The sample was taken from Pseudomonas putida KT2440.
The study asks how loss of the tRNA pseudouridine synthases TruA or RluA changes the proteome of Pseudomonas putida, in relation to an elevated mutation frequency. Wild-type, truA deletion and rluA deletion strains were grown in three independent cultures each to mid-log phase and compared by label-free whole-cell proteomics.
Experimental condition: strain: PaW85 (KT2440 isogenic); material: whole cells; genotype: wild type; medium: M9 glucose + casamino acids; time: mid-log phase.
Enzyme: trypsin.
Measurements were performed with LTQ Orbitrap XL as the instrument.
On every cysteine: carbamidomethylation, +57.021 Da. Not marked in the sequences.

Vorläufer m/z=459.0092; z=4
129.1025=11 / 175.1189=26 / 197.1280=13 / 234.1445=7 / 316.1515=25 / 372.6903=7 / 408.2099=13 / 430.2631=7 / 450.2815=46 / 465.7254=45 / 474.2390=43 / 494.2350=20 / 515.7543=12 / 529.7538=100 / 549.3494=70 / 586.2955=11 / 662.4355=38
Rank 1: HGDALHLADQILVFKR - 0.99
Calculated mass: 1832.0057 Da | Precursor mass error: +1.1 ppm | Share of listed intensity explained: 81% | Bonds covered: 10 of 15 | Observed mass: 1832.008 Da | Order not fixed by the main ion series: H1-L5, F14-K15
What each peak is:
  175.1189 y1
  316.1515 b6^2+
  372.6903 b7^2+
  408.2099 b8^2+
  450.2815 y3
  465.7254 b9^2+
  494.2350 b5
  529.7538 b10^2+
  549.3494 y4
  586.2955 b11^2+
  662.4355 y5